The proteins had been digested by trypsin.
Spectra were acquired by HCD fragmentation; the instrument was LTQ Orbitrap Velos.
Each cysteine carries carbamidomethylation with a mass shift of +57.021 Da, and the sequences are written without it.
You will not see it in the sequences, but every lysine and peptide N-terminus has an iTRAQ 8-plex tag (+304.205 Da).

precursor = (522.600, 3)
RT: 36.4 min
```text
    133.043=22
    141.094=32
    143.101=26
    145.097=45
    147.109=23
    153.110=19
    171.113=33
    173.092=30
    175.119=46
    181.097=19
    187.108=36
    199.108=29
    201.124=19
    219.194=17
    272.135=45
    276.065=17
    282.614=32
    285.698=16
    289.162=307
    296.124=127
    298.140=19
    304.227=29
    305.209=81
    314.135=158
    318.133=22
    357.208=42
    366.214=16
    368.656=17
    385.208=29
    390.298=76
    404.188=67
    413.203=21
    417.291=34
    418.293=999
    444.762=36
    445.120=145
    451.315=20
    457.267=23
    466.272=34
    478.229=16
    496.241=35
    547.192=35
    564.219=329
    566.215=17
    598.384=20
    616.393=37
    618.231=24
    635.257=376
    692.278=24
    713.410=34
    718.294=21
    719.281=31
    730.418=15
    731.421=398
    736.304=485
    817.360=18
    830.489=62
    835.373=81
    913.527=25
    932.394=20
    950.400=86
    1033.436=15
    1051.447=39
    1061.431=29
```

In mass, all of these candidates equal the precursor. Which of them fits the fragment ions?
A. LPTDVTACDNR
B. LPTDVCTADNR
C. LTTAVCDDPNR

Answer A: LPTDVTACDNR.

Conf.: confident
Ion assignments: 175.12 = y1 | 289.16 = y2 | 404.19 = y3 | 564.22 = y4 | 282.61 = y4²⁺ | 635.26 = y5 | 318.13 = y5²⁺ | 736.30 = y6 | 368.66 = y6²⁺ | 835.37 = y7 | 950.40 = y8 | 1051.45 = y9 | 418.29 = b1 | 616.39 = b3 | 731.42 = b4 | 830.49 = b5 | 272.14 = y2-NH3 | 547.19 = y4-NH3 | 618.23 = y5-NH3 | 718.29 = y6-H2O | 719.28 = y6-NH3 | 817.36 = y7-H2O | 932.39 = y8-H2O | 1033.44 = y9-H2O | 598.38 = b3-H2O | 713.41 = b4-H2O | 913.53 = b6-H2O | 390.30 = a1 | 145.10 = internal-TA-CO | 171.11 = internal-PT-CO | 173.09 = internal-TA | 181.10 = internal-PT-H2O | 199.11 = internal-PT | 201.12 = internal-VT | 276.07 = internal-CD | 296.12 = internal-PTD-H2O | 314.14 = internal-PTD | 413.20 = internal-PTDV | 133.04 = immonium C(cam) | 305.21 = whole tag